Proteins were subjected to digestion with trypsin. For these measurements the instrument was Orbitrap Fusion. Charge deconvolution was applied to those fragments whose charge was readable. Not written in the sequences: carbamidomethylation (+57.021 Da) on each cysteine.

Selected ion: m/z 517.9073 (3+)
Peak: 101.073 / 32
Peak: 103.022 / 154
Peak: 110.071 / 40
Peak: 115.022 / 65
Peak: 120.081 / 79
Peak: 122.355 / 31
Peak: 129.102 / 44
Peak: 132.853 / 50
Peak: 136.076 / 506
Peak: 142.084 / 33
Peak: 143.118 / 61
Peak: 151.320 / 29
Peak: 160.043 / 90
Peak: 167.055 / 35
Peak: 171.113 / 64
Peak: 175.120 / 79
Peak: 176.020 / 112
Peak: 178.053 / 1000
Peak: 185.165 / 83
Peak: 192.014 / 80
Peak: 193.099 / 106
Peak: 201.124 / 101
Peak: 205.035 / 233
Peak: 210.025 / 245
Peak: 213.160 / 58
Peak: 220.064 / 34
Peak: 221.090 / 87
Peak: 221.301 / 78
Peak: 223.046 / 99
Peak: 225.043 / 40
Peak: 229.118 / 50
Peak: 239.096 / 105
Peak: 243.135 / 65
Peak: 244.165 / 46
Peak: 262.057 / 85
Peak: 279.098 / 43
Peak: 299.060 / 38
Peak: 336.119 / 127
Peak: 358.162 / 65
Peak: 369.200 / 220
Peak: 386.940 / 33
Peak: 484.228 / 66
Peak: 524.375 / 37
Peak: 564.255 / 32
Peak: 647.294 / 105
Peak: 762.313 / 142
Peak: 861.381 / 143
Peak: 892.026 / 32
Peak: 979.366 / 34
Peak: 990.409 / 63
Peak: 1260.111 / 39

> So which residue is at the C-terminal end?
Arginine [R].

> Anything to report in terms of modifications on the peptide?
Negative.

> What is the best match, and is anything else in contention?
LGYDLEVDYDGHR - confident

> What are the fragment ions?
H immonium	110.07
Y immonium	136.08
a2	143.12
b2	171.11
y1	175.12
int(GYD)	336.12
int(DLE)	358.16
y3	369.20
y4	484.23
y5	647.29
y6	762.31
y7	861.38
y8	990.41

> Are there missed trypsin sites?
No.

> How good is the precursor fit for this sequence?
The calculated m/z is 517.9073, so the error is 0.0 ppm.

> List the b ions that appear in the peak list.
b2.